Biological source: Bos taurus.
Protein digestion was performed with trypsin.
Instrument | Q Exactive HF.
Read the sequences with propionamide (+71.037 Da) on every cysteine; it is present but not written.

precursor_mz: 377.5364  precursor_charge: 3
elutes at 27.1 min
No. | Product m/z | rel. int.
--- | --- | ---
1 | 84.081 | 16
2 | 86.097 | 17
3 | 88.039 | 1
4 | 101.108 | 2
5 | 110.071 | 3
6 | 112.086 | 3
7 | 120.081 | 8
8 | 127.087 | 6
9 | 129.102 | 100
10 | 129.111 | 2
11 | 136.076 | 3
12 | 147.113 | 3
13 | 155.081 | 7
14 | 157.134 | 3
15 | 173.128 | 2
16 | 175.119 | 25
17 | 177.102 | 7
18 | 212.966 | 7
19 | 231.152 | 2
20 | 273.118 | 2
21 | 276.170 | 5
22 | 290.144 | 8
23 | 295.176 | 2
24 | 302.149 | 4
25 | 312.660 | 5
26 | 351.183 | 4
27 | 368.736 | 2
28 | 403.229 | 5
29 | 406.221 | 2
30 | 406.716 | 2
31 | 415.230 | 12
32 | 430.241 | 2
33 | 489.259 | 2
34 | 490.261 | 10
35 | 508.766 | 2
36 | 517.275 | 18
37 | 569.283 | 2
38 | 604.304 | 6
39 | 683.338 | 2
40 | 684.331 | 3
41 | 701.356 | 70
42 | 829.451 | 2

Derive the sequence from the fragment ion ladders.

The precursor's neutral mass is 1129.587 Da, given m/z 377.5364 and charge 3+.

Reading the y ions from the C-terminus, with water plus a proton (19.018) as the start:
y1 175.119: +156.101 = R
y2 290.144: +115.025 = D
y3 403.229: +113.085 = L/I
y4 490.261: +87.032 = S
y5 604.304: +114.043 = N
y6 701.356: +97.052 = P
y7 829.451: +128.095 = K
Last y -> MH+ (whole peptide): 301.14 = a stretch of undetermined residues

b series read N-terminus first; origin at a proton (1.007):
b2 155.081: +154.074 = tentatively G + P, order unknown
b3 302.149: +147.068 = F
b4 430.241: +128.092 = K

Partial sequence: <gap 154.074>FKPNSLDR. Each L may be isoleucine.

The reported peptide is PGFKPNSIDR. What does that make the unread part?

Gap 154.074 -> PG (154.074)
Total: 1129.588 Da calculated, 1129.587 Da from the precursor.

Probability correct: 0.99
Matched peaks: 84.081 imm(K-NH3); 86.097 imm(L/I); 88.039 imm(D); 101.108 imm(K); 112.086 imm(R-NH3); 120.081 imm(F); 127.087 a2; 155.081 b2; 175.119 y1; 273.118 y2-NH3; 276.170 int(FK); 290.144 y2; 302.149 b3; 312.660 b6-NH3^2; 351.183 y6^2; 403.229 y3; 406.221 y7-H2O^2; 406.716 y7-NH3^2; 415.230 y7^2; 430.241 b4; 490.261 y4; 508.766 y9-NH3^2; 517.275 y9^2; 604.304 y5; 684.331 y6-NH3; 701.356 y6; 829.451 y7